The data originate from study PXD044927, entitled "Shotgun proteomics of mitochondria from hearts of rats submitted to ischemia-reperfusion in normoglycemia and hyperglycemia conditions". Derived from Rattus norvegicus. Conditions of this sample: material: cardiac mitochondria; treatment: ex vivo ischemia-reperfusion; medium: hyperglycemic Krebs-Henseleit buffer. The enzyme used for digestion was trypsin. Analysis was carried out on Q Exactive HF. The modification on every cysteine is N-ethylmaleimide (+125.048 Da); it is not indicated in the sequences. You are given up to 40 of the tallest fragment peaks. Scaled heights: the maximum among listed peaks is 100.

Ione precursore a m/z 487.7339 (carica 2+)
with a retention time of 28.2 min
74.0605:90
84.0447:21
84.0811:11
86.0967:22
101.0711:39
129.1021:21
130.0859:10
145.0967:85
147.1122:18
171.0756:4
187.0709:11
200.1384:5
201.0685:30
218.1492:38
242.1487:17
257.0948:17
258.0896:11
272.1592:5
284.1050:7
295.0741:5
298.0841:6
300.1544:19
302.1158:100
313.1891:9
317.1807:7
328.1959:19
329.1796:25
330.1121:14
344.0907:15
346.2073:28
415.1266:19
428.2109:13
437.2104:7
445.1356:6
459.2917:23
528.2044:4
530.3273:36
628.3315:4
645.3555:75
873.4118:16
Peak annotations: y1 +K (147.1122), y2 +A (218.1492), y3 +Q (346.2073), y4 +L (459.2917), y5 +A (530.3273), y6 +D (645.3555), y7 +C (873.4118), y7^2 (437.2104), b2 +TC (330.1121), b3 +D (445.1356), y1-H2O (129.1021), y1-NH3 (130.0859), y2-H2O (200.1384), y3-H2O (328.1959), y3-NH3 (329.1796), y6-NH3 (628.3315), a1 (74.0605), a2 (302.1158), int DA (187.0709), int LQ (242.1487), int DAL (300.1544), int ALQ (313.1891), int CD (344.0907), int CDA (415.1266), int DALQ (428.2109), immonium Q-NH3 (84.0447), immonium K-NH3 (84.0811), immonium L/I (86.0967), immonium Q (101.0711)
Best candidate: TCDALQAK
Chance of being right: 0.99
Elemental formula: C40H67N11O15S
Precursor error: -0.7 ppm
Intensity explained: 80%
Bond coverage: 7 of 7
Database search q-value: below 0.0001
Source protein: proton-translocating NAD(P)(+) transhydrogenase (Nnt, A0A8I6A0P0)
Protein positions: 1127-1134
Species: Rattus norvegicus
Stretches of unproven order: none